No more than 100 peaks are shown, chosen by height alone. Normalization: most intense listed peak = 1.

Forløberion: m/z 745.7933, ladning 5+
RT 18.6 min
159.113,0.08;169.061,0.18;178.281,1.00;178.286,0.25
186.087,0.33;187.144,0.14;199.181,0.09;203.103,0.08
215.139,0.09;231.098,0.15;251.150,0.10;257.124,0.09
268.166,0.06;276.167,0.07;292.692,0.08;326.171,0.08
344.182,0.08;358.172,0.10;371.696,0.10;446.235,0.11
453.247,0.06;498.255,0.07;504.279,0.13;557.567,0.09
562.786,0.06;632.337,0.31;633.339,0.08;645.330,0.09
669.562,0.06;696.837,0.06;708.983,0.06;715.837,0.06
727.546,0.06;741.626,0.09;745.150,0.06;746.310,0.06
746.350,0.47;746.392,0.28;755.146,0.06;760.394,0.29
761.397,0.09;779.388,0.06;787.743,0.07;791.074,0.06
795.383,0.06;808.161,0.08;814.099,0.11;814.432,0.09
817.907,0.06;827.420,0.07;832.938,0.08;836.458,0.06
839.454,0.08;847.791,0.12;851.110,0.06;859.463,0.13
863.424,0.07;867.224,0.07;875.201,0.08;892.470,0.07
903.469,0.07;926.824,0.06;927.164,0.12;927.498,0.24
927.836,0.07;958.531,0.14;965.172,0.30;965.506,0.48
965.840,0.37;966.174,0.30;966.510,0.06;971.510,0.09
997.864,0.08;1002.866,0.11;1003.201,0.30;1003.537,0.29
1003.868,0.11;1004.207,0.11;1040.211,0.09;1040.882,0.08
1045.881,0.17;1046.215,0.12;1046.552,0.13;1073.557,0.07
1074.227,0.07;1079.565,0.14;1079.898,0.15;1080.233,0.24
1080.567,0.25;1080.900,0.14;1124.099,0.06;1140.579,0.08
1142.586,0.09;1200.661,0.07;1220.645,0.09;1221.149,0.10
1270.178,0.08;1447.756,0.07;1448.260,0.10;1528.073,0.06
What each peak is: 276.167 (y2 +TR); 504.279 (y4 +VE); 632.337 (y6 +GA); 760.394 (y7 +Q); 859.463 (y8 +V); 958.531 (y9 +V); 1200.661 (y11 +EI); 1220.645 (y21^2+); 814.099 (y21^3+); 1270.178 (y22^2+ +V); 186.087 (b2 +GQ); 257.124 (b3 +A); 358.172 (b4 +T); 371.696 (y7-18^2+); 1447.756 (y26-17^2+); 169.061 (b2-17); 453.247 (b5-18); 326.171 (internal ITE-18); 344.182 (internal ITE); 633.339 (y6 13C); 761.397 (y7 13C); 814.432 (y21^3+ 13C); 1221.149 (y21^2+ 13C); 1448.260 (y26-17^2+ 13C)
Suggested sequence: GQATITEIDGTVVEINEVRDKQQEIVVQGAVETR
Reliability: 0.90
Calculated monoisotopic mass: 3723.9279 Da | Error: +0.6 ppm | Bond coverage: 12 of 33 | Neutral mass: 3723.930 Da | Order not shown by the fragments: G1-Q2, I5-V12, E14-Q23, E24-I25, G29-A30, V31-E32, T33-R34

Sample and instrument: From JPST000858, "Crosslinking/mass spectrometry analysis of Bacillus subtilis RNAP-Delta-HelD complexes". Digested with trypsin. Instrument of acquisition: Orbitrap Fusion Lumos.